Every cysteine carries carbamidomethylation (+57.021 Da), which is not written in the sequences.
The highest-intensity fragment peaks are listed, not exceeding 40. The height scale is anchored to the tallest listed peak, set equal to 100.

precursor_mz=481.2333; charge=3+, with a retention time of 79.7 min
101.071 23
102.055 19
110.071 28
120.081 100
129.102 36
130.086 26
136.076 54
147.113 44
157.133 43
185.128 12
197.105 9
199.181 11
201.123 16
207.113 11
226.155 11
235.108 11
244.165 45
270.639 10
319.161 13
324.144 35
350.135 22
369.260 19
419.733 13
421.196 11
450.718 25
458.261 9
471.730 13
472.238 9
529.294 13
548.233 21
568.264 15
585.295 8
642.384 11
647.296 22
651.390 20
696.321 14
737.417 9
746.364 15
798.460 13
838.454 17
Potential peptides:
1. HWPFQVVNDGDK [confident, 99%]
Molecular formula: C66H92N18O19; Monoisotopic mass: 1440.6786 Da; Precursor mass error: -0.4 ppm; Matched intensity: 47%; Bond coverage: 8 of 11; Neutral mass: 1440.678 Da; Stretches of unproven order: H1-W2, N8-D9, G10-D11
Fragment assignments:
mz,ion
101.071,immonium Q
110.071,immonium H
120.081,immonium F
129.102,y1-H2O
130.086,y1-NH3
147.113,y1
319.161,y3
324.144,b2
421.196,b3
548.233,y5
568.264,b4
647.296,y6
696.321,b5
746.364,y7

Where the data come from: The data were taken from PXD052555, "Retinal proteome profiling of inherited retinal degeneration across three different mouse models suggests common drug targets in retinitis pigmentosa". Taxonomy: Mus musculus. Experimental condition: material: retina; genotype: wild type; health: healthy; time: postnatal day 38; setting: dark rearing to postnatal day 28, then cyclic light rearing for 9 days; sex: female. Proteins were digested with trypsin. Spectra were acquired by HCD fragmentation; the instrument was Q Exactive.